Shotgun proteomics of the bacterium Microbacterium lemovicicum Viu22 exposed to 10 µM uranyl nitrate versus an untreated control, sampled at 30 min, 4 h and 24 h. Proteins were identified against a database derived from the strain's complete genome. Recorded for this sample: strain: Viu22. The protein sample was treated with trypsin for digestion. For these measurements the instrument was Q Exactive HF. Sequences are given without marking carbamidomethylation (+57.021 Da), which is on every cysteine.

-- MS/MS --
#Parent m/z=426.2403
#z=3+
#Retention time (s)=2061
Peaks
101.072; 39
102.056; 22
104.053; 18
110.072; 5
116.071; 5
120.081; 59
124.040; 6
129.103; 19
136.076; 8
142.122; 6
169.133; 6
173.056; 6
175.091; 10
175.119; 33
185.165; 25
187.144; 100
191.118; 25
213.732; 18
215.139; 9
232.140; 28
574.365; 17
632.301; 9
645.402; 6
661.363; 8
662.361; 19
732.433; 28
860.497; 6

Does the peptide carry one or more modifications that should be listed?
No, none.

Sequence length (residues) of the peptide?
It contains 12 residues.

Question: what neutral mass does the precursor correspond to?
From (m/z − 1.00728) × 3 we get 1275.699 Da.

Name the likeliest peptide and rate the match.
TLMAQSAGTLKR [0.99]

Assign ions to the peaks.
101.072: immonium Q
104.053: immonium M
175.119: y1
187.144: a2
215.139: b2
574.365: y5
632.301: b6
645.402: y6
732.433: y7
860.497: y8

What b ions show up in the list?
b2 and b6.